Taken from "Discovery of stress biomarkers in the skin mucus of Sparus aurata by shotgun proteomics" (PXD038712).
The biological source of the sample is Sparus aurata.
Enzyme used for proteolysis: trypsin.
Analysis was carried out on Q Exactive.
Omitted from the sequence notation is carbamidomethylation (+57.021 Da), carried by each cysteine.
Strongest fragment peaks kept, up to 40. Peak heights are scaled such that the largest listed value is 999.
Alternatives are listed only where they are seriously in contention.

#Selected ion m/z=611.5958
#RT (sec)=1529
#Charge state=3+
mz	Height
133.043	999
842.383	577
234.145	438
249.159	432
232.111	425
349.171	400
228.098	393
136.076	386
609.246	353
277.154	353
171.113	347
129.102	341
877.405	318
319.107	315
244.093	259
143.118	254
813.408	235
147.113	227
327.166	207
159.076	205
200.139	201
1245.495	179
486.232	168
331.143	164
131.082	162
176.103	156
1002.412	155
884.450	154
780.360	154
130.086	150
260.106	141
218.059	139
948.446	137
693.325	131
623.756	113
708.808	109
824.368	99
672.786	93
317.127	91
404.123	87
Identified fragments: 129.102 is y1-H2O, 130.086 is y1-NH3, 131.082 is a2, 133.043 is imm C(cam), 147.113 is y1, 159.076 is b2, 234.145 is y2, 317.127 is int. GCV, 319.107 is b3, 331.143 is int. CVA, 349.171 is y3, 404.123 is int. DQC, 486.232 is y4, 609.246 is int. PCVHN[Deamidated], 672.786 is y11²⁺, 824.368 is y7-H2O, 842.383 is y7, 1002.412 is y8, 1245.495 is y10
Best candidate: TGCVAVDQCPCVHN[Deamidated]SK
Posterior probability: 99%
Chemical formula: C72H117N23O27S3
Calculated monoisotopic mass: 1831.7651 Da
Share of listed intensity explained: 51%
Bond coverage: 10 of 15
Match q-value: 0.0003
From protein: VWFD domain-containing protein (A0A671UB16)
Location: 285-300
Precursor neutral mass: 1831.766 Da